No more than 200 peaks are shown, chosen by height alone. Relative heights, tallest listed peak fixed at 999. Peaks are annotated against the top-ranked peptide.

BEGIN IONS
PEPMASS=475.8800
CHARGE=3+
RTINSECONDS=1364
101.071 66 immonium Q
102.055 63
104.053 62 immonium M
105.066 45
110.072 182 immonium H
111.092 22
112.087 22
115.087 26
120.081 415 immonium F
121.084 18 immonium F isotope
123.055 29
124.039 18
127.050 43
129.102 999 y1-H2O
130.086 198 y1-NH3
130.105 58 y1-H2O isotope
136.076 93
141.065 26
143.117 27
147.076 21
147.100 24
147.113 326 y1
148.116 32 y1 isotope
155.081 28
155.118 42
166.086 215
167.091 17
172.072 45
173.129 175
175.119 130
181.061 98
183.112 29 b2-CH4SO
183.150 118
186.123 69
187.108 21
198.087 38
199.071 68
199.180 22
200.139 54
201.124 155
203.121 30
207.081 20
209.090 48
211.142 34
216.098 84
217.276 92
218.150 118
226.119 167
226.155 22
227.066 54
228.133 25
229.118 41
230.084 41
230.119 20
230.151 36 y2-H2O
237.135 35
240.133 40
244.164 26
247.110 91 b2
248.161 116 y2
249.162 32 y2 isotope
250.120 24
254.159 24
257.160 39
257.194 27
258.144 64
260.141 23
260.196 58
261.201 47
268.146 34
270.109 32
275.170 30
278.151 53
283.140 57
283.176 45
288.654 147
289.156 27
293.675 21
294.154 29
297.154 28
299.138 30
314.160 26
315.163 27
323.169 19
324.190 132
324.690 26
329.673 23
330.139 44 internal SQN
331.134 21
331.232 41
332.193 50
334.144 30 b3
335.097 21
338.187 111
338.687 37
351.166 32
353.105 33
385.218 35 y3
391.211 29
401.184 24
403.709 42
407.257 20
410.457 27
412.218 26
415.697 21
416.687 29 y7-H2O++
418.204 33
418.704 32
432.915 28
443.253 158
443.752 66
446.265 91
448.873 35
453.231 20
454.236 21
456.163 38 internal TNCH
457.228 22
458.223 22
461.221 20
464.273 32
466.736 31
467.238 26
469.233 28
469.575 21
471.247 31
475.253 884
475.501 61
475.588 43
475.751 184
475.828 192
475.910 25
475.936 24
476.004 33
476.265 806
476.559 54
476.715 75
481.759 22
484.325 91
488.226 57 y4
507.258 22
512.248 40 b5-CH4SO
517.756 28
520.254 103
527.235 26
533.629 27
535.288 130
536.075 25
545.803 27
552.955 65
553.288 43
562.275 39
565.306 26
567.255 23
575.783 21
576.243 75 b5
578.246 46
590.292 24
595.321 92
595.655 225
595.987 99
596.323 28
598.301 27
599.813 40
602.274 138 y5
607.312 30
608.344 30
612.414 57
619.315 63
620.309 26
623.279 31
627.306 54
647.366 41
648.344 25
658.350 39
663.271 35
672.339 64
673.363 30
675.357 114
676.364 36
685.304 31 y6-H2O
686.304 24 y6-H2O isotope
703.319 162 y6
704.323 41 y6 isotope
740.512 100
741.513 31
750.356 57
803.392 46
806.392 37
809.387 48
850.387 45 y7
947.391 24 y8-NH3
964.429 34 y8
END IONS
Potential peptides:
- VM[Oxidation]SQNFTNCHTK | 99%
Mods: oxidation on M2 | Theoretical neutral mass: 1424.6177 Da | Mass error: +0.4 ppm | Intensity explained: 27% | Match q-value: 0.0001 | Residues the ladder does not order: V1-M2

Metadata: The specimen is from Mus musculus. Recorded for this sample: strain: NRAS-mutated mouse melanoma cells; material: cultured melanoma cells; medium: HAM F-12 with 10% fetal bovine serum; extract: anti-ARAF immunoprecipitation, on-bead tryptic digest. The protease here was trypsin. Setup: Q Exactive HF-X, HCD.